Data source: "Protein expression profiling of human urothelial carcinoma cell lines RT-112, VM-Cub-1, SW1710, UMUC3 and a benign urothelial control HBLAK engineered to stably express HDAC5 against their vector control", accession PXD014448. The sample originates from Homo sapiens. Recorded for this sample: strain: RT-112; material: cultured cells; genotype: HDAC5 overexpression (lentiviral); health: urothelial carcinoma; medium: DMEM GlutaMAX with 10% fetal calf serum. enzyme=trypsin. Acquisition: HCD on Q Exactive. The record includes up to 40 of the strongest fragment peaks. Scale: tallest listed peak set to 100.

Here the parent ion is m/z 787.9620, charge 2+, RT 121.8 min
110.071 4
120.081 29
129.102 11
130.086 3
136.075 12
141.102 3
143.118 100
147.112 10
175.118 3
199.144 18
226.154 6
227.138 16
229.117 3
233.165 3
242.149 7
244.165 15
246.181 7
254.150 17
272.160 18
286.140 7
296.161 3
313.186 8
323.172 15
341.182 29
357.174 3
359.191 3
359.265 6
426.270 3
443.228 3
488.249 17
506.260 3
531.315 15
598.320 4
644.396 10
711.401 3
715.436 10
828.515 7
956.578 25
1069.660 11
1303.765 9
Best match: (cam)-LTSFIGAIAIGDLVK
Estimated confidence: fair, 70%
Precursor neutral mass: 1573.909 Da
Ion assignments: 120.081: imm(F), 129.102: y1-H2O, 130.086: y1-NH3, 143.118: a1, 147.112: y1, 229.117: internal DL, 242.149: internal IGA, 244.165: a2, 246.181: y2, 254.150: b2-H2O, 272.160: b2, 286.140: internal IGD, 313.186: internal GAIA, 341.182: b3-H2O, 357.174: internal AIGD, 359.191: b3, 359.265: y3, 488.249: b4-H2O, 506.260: b4, 531.315: y5, 644.396: y6, 715.436: y7, 828.515: y8, 956.578: y10, 1069.660: y11, 1303.765: y13